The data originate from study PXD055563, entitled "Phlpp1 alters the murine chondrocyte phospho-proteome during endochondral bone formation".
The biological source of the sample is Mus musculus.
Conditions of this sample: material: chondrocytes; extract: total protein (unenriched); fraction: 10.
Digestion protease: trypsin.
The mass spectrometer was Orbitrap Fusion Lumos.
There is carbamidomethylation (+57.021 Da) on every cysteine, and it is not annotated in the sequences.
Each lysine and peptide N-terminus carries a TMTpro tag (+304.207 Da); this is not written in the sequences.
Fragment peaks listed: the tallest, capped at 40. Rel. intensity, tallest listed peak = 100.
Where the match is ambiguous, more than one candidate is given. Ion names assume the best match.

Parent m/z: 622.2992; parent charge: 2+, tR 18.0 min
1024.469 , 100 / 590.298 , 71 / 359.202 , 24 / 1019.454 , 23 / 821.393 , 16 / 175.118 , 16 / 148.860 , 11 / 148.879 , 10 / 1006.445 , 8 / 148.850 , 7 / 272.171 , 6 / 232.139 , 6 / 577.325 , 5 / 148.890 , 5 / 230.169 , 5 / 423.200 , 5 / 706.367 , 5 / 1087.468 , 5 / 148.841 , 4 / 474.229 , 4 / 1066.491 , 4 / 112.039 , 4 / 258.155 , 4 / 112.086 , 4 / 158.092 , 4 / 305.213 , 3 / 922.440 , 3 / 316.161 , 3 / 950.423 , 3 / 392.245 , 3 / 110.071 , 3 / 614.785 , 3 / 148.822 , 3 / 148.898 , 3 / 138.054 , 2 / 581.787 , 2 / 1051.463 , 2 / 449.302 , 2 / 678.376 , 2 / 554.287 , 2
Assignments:
- 175.118: y1+
- 423.200: y3+
- 392.245: b1+
- 577.325: b3+
- 706.367: b4+
- 821.393: b5+
- 922.440: b6+
- 158.092: y1-NH3+
- 258.155: y2-CH4SO+
- 359.202: y3-CH4SO+
- 474.229: y4-CH4SO+
- 1051.463: b7-H2O+
- 678.376: a4+
- 590.298: parent-CH4SO++
- 112.086: imm(R-NH3)
- 305.213: whole tag
Sequences that fit: {"SNAEDTM[+15.9949]R": "99%"}
Mods: oxidation on M7 | Molecular formula: C42[13C]7H83N13[15N]2O20S | Precursor mass error: +0.3 ppm | Species: Mus musculus | Order not fixed by the main ion series: N2-A3